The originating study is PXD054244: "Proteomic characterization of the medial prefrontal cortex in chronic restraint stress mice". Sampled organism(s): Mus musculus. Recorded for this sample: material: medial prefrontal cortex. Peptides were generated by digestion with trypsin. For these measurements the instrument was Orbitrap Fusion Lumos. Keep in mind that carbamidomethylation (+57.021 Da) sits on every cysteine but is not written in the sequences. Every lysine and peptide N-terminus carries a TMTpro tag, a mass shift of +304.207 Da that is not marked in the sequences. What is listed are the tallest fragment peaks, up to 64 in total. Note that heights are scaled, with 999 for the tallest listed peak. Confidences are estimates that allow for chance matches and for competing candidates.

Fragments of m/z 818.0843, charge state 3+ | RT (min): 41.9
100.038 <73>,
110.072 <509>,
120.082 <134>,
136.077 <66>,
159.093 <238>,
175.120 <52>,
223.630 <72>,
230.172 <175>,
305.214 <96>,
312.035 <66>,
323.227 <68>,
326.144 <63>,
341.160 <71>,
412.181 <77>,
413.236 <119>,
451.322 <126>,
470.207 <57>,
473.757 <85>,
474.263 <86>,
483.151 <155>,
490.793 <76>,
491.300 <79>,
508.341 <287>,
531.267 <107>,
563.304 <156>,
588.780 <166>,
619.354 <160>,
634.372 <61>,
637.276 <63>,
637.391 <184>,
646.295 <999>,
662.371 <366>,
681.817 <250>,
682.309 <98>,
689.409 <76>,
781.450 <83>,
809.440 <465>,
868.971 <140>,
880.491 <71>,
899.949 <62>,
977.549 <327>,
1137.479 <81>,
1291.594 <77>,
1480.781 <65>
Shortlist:
* EEVFHDDDAIPGWEGK 99%
Modifications: only the fixed ones | Elemental formula: C98[13C]14H164N22[15N]4O35 | Calculated mass: 2451.2203 Da | Share of listed intensity explained: 75% | Backbone bonds with an ion: 13 of 15 | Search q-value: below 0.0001 | Taxon: Mus musculus
Peak identities:
m/z 110.072: H immonium
m/z 120.082: F immonium
m/z 159.093: W immonium
m/z 305.214: intact tag
m/z 341.160: int. PGW
m/z 451.322: y(1)+
m/z 470.207: int. PGWE
m/z 473.757: b(5)++
m/z 474.263: b(5)++ M+1
m/z 483.151: int. HDDD
m/z 508.341: y(2)+
m/z 531.267: b(6)++
m/z 563.304: b(2)+
m/z 588.780: b(7)++
m/z 634.372: a(3)+
m/z 637.391: y(3)+
m/z 646.295: b(8)++
m/z 662.371: b(3)+
m/z 681.817: b(9)++
m/z 781.450: a(4)+
m/z 809.440: b(4)+
m/z 880.491: y(5)+
m/z 977.549: y(6)+
m/z 1291.594: b(8)+